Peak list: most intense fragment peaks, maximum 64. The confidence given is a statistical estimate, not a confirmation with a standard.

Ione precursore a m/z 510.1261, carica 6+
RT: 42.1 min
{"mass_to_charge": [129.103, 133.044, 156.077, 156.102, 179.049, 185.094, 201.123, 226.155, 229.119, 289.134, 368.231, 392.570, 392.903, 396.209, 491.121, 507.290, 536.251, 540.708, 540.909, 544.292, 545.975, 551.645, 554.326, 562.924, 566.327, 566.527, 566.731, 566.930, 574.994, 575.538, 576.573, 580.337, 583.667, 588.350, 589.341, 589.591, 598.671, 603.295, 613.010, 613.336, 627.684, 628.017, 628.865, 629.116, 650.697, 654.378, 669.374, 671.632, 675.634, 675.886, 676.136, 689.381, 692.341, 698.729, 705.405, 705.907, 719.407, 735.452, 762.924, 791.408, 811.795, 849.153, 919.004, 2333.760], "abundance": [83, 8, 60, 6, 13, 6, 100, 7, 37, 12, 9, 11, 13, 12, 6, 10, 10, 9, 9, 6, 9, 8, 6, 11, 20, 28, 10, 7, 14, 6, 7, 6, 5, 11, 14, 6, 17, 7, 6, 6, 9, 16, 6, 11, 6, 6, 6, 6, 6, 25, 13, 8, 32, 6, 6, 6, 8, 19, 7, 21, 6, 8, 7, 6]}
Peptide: DIKSTGVKRAGEGRLPGASPSKQPKQILH - 0.60; anything else - 0.40
Observed mass: 3054.713 Da
Assignments:
156.077 → y1
735.452 → y6
368.231 → y6++
588.350 → y10++
392.570 → y10+++
229.119 → b2
574.994 → b17+++
598.671 → b18+++
627.684 → b19+++
613.336 → b12-NH3++
719.407 → b14-H2O++
201.123 → a2
507.290 → p-NH3^6
392.903 → y10+++ isotope
628.017 → b19+++ isotope

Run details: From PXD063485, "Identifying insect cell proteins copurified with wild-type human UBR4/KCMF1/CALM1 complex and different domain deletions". Sample source (organism): Trichoplusia ni. Proteolytic enzyme: Asp-N. Which instrument and fragmentation? Orbitrap Exploris 480 and HCD.